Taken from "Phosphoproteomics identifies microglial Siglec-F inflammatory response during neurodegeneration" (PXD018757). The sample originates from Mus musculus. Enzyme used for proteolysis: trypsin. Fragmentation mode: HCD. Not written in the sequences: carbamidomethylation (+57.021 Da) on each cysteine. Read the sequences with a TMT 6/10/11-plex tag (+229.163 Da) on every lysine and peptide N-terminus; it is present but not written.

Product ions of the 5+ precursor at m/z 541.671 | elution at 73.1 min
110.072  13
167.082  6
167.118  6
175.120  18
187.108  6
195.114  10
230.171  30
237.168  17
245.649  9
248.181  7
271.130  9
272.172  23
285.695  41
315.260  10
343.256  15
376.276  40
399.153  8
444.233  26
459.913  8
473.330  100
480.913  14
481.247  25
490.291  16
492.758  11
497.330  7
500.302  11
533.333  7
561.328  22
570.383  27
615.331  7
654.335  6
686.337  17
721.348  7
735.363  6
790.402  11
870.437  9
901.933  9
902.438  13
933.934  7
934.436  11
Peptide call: IM[Oxidation]APPERDM[Oxidation]S[Phospho]PPEGDVAPPK (confidence 0.90)
Modified residues: oxidation on M2, oxidation on M9 and phosphorylation on S10 | Chemical formula: C108[13C]8H189N26[15N]2O39PS2 | Calculated monoisotopic mass: 2703.3055 Da | Protein match: Capping protein inhibiting regulator of actin like (Cracdl, E9Q3M9) | Organism: Mus musculus | Neutral mass: 2703.319 Da | Residues the ladder does not order: P4-A17
Matched peaks:
ion	m/z
y2	473.330
y3++	285.695
y1	376.276
cleaved tag	230.171
y3	570.383
b3	561.328
y2++	237.168
b10-H3PO4++	686.337
b2	490.291
b1	343.256
b15-H3PO4++ 13C	934.436
a1	315.260
internal PP	195.114
internal PEGD	399.153
b3-CH4SO	497.330
b15-H3PO4++	933.934
a3	533.333
internal PP-CO	167.118